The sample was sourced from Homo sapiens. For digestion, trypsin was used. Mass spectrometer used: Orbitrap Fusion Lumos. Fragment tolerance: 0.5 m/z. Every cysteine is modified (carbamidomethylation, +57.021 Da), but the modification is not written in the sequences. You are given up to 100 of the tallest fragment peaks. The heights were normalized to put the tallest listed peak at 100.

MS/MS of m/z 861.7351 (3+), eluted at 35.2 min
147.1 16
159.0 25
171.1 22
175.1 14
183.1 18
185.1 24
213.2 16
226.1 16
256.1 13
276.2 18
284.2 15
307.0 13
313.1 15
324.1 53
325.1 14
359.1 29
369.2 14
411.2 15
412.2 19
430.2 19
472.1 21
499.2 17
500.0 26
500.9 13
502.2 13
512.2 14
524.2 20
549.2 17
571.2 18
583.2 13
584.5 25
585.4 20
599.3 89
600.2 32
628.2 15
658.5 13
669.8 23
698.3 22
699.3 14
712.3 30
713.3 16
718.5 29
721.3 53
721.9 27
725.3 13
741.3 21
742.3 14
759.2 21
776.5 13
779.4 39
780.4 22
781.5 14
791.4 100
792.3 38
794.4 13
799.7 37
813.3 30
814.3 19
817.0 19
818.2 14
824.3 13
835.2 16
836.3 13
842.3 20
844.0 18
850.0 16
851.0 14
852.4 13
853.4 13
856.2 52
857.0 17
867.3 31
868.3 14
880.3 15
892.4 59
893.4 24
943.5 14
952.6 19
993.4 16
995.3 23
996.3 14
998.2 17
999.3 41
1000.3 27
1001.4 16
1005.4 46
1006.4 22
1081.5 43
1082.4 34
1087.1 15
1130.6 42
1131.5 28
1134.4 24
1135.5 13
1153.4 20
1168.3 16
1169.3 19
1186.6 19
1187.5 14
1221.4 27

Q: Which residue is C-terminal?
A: Arginine [R].

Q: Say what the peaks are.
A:
175.1 → y1
276.2 → y2
502.2 → y4
599.3 → y5
698.3 → y6
995.3 → y8
813.3 → y14(2+)
1087.1 → y19(2+)
1130.6 → y20(2+)
799.7 → y21(3+)
324.1 → b2
411.2 → b3
512.2 → b4
583.2 → b5
943.5 → b16(2+)
725.3 → b6-18 or y19(3+)
159.0 → imm. W
600.2 → y5 iso1
996.3 → y8 iso1

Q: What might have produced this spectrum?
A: WHSTACESFLQGAICHVPPETR, 0.99

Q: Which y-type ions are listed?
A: y1, y2, y4, y5, y6, y8, y14, y19, y20 and y21.

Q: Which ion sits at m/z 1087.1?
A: m/z 1087.1 is due to y19(2+), that is, the last 19 residues (TACESFLQGAICHVPPETR), charge 2+.

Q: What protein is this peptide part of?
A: Secretory phospholipase A2 receptor (PLA2R1, Q13018), residues 1218 to 1239.

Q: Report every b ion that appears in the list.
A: b2, b3, b4, b5 and b16.